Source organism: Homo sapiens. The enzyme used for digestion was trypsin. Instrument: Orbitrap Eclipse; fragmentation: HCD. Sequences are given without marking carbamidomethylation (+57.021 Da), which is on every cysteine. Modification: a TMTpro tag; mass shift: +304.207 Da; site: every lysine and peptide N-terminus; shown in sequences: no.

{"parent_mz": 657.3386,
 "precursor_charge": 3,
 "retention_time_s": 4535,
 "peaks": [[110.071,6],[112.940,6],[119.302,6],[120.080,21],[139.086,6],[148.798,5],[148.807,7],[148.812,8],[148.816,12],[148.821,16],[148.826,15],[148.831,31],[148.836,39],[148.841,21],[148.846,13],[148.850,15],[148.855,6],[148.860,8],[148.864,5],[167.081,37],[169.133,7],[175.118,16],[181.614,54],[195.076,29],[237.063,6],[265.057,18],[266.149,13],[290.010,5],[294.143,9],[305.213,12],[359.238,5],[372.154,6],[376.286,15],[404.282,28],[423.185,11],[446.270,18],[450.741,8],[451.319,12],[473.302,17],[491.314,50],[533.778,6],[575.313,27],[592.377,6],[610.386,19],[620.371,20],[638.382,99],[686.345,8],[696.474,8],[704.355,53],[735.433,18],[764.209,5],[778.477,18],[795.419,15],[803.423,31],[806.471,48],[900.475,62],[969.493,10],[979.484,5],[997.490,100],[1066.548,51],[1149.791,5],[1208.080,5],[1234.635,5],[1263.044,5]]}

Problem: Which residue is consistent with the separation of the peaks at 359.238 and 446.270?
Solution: It works out to 87.032, which fits serine (S) (residue mass 87.032).

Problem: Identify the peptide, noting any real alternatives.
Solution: VSFPAPS(+79.97)PVEESALR - confident, 99%

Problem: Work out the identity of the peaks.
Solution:
| m/z | ion |
|---|---|
| 120.080 | immonium F |
| 175.118 | y1 |
| 237.063 | internal PS(+79.97)-CO |
| 265.057 | internal PS(+79.97) |
| 266.149 | internal PAP |
| 305.213 | whole tag |
| 359.238 | y3 |
| 376.286 | a1 |
| 404.282 | b1 |
| 446.270 | y4 |
| 450.741 | y8^2 |
| 473.302 | b2-H2O |
| 491.314 | b2 |
| 533.778 | y10-H3PO4^2 |
| 575.313 | y5 |
| 610.386 | a3 |
| 620.371 | b3-H2O |
| 638.382 | b3 |
| 686.345 | y6-H2O |
| 704.355 | y6 |
| 735.433 | b4 |
| 778.477 | a5 |
| 803.423 | y7 |
| 806.471 | b5 |
| 900.475 | y8 |
| 969.493 | y9-H3PO4 |
| 1066.548 | y10-H3PO4 |
| 1234.635 | y12-H3PO4 |

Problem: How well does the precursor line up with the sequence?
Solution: The expected m/z is 657.3367, making the error +2.9 ppm.

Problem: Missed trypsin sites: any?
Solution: No missed cleavages.